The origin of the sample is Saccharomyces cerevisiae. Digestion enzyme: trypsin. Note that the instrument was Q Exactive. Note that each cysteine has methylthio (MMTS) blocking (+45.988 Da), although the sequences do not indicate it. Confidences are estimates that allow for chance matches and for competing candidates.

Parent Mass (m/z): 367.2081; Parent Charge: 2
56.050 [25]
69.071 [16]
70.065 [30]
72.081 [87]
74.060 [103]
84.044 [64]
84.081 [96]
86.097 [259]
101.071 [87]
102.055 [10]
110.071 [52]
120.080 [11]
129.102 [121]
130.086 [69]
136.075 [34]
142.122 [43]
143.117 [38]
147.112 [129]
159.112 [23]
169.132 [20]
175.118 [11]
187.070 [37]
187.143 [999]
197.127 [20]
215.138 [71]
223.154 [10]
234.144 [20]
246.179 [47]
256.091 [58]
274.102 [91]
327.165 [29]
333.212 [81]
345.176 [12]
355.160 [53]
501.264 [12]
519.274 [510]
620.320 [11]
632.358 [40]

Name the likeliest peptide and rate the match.
TIGESVK, confident, 98%

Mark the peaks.
72.081 -> imm(V); 74.060 -> a1; 84.044 -> imm(E-H2O); 84.081 -> imm(K-NH3); 86.097 -> imm(L/I); 102.055 -> imm(E); 129.102 -> y1-H2O; 130.086 -> y1-NH3; 147.112 -> y1; 187.070 -> int GE; 187.143 -> a2; 197.127 -> b2-H2O; 215.138 -> b2; 246.179 -> y2; 256.091 -> int GES-H2O; 274.102 -> int GES; 333.212 -> y3; 501.264 -> y5-H2O; 519.274 -> y5; 632.358 -> y6

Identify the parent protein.
Nuclear cap-binding protein complex subunit 1 (STO1, P34160), residues 45 to 51.